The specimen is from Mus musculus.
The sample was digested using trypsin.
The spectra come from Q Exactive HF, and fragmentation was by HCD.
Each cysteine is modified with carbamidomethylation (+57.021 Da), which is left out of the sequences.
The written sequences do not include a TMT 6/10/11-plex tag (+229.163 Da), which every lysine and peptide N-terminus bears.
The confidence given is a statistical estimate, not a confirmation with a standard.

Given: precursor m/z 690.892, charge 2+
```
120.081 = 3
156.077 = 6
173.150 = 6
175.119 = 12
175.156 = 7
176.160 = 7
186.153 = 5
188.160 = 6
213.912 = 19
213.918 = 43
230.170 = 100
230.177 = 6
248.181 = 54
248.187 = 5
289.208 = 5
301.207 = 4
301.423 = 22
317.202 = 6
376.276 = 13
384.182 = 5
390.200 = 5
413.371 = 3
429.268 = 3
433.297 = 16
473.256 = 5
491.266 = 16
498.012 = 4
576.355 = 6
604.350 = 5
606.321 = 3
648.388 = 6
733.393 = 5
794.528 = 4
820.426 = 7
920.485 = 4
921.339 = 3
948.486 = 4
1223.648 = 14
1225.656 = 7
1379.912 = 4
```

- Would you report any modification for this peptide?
  None to report.

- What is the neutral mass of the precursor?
  In daltons, 1379.769, from (m/z − 1.00728) × 2.

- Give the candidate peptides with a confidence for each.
  SSSLESQGK (confidence 99%)

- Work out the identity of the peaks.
  230.170: cleaved tag, 433.297: y2, 491.266: b3, 376.276: y1, 820.426: b6, 648.388: y4, 317.202: b1, 576.355: a4, 733.393: b5, 473.256: b3-H2O, 289.208: a1, 604.350: b4, 948.486: b7, 920.485: a7

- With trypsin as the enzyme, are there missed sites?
  No site was missed.

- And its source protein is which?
  FERM domain-containing protein 4A (Frmd4a, Q8BIE6), residues 694 to 702.